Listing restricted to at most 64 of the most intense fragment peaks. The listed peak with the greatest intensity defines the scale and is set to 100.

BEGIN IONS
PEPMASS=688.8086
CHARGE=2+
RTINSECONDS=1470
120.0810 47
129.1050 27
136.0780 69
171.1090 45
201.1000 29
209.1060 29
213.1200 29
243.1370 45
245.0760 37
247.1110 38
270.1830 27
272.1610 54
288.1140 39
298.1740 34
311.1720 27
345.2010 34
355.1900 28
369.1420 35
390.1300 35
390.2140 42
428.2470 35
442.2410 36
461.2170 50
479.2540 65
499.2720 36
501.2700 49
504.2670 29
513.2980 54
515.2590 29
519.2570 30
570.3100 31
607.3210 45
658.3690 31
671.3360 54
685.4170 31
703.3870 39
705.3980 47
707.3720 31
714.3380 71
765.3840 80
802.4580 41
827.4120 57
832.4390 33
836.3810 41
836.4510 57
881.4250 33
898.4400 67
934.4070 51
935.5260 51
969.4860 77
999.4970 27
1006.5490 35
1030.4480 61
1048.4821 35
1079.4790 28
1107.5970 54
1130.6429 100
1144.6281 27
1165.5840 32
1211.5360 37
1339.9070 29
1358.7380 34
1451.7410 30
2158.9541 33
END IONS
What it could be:
* EDYAAIRDNYF: 99%
Calculated monoisotopic mass: 1375.6044 Da; Precursor error: -1.3 ppm; Share of listed intensity explained: 27%; Bond coverage: 8 of 10; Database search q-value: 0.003; Neutral mass: 1375.603 Da; Residues whose order the peaks leave open: E1-D2, R7-D8
Annotation:
| m/z | ion |
|---|---|
| 120.08 | F immonium |
| 136.08 | Y immonium |
| 245.08 | b2 |
| 390.13 | b3-H2O |
| 499.27 | int IRDN |
| 714.34 | y5 |
| 827.41 | y6 |
| 881.43 | y7-NH3 |
| 898.44 | y7 |
| 934.41 | b8 |
| 969.49 | y8 |
| 1030.45 | b9-H2O |
| 1048.48 | b9 |
| 1211.54 | b10 |

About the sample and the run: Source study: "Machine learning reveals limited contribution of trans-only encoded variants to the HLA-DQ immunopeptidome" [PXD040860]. Origin (species): Homo sapiens. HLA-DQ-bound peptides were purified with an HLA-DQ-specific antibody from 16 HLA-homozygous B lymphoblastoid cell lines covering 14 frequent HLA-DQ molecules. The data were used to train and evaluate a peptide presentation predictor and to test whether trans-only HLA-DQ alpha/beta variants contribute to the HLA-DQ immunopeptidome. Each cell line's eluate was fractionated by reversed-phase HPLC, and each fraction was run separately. Sample conditions: run type: fraction series; strain: IHW09063; material: HLA-homozygous B lymphoblastoid cells; medium: RPMI with 15% fetal bovine serum and sodium pyruvate; extract: HLA-DQ-bound peptides (SPVL3 antibody affinity eluate); fraction: RP-HPLC fraction 21. The workflow contained no protease digestion step. Analysis was carried out on TripleTOF 5600.